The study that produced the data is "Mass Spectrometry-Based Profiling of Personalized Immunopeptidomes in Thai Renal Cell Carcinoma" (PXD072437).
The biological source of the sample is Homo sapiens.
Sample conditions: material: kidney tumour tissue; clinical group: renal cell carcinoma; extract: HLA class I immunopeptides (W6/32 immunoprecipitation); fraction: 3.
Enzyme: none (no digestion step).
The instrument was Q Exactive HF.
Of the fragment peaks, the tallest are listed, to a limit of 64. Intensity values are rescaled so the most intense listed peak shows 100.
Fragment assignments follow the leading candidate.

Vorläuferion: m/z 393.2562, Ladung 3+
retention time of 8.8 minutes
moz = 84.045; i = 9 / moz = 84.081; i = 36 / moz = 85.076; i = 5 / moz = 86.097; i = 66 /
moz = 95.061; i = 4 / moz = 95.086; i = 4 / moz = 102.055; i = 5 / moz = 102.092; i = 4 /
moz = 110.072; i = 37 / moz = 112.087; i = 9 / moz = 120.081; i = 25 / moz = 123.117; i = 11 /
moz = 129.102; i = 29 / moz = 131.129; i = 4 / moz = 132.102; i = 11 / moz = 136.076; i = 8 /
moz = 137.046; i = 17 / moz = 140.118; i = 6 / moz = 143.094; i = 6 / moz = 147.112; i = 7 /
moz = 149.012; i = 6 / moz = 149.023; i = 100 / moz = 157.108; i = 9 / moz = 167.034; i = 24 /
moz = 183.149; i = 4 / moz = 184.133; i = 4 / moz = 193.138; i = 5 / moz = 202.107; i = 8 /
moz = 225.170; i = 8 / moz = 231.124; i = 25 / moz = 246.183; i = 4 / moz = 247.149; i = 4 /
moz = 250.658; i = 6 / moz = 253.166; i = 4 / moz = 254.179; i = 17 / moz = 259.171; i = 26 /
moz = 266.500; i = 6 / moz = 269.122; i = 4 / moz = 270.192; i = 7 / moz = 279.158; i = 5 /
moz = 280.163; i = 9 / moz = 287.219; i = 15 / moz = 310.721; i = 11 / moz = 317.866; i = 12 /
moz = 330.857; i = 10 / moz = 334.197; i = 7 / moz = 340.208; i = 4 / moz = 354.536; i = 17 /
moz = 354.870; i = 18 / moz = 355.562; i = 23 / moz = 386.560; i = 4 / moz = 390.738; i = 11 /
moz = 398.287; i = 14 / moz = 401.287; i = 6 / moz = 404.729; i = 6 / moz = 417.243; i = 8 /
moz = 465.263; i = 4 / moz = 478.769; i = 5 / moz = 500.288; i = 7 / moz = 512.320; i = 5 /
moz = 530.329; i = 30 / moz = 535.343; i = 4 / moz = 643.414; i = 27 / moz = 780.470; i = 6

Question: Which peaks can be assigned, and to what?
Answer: y1 at 132.102 | y3 at 401.287 | y4 at 530.329 | y5 at 643.414 | y6 at 780.470 | y6^2 at 390.738 | b2 at 270.192 | b3 at 398.287 | b4 at 535.343 | y4-H2O at 512.320 | b2-NH3 at 253.166 | b4-H2O^2 at 259.171 | immonium E-H2O at 84.045 | immonium K-NH3 at 84.081 | immonium L/I at 86.097 | immonium E at 102.055 | immonium H at 110.072 | immonium R-NH3 at 112.087

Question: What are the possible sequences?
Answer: RLKHLERLI (firm, 99%)